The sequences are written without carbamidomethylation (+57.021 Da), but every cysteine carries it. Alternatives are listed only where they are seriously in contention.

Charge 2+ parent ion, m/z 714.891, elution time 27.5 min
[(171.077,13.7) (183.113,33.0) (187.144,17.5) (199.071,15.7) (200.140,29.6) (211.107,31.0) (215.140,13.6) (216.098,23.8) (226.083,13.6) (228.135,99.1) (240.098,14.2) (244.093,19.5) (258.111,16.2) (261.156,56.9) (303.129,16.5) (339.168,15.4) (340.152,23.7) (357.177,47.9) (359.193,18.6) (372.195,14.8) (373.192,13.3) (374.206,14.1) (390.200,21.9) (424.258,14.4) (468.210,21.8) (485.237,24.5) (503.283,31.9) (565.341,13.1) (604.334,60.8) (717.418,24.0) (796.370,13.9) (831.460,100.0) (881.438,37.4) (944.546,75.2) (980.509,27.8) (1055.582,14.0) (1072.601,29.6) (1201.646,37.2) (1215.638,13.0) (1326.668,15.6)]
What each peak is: y2+ +NK at 261.16, y3+ +E at 390.20, y4+ +L at 503.28, y5+ +T at 604.33, y6+ +I at 717.42, y7+ +N at 831.46, y8+ +I at 944.55, y9+ +Q at 1072.60, y10+ +E at 1201.65, b2+ +LN at 228.14, b3+ +E at 357.18, b4+ +Q at 485.24, y3-H2O+ at 372.20, y9-NH3+ at 1055.58, b2-NH3+ at 211.11, b3-H2O+ at 339.17, b3-NH3+ at 340.15, b4-NH3+ at 468.21, a2+ at 200.14, int IT-CO at 187.14, int IT at 215.14, int NE-CO at 216.10, int NE-H2O at 226.08, int EQ-H2O at 240.10, int NE at 244.09, int EQ at 258.11
ID: LNEQINITLENK
Confidence in the match: near certain
Calculated mass: 1427.7620 Da | Intensity explained: 77% | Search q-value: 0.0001
Another precursor seems to contribute: STNFVNSDTVFAK, 2+, precursor 715.35. Ions: b3+ at 303.13, y5+ at 565.34, y8+ at 881.44, y9+ at 980.51

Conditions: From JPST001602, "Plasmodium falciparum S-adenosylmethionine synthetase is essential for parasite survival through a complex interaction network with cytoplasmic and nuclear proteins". Experimental condition: organism: Plasmodium falciparum; strain: NF54; extract: streptavidin pull-down of biotinylated proteins; method: nanoLC-MS/MS Orbitrap Exploris 480 DDA positive mode. Digestion protease: trypsin. Fragmented by HCD.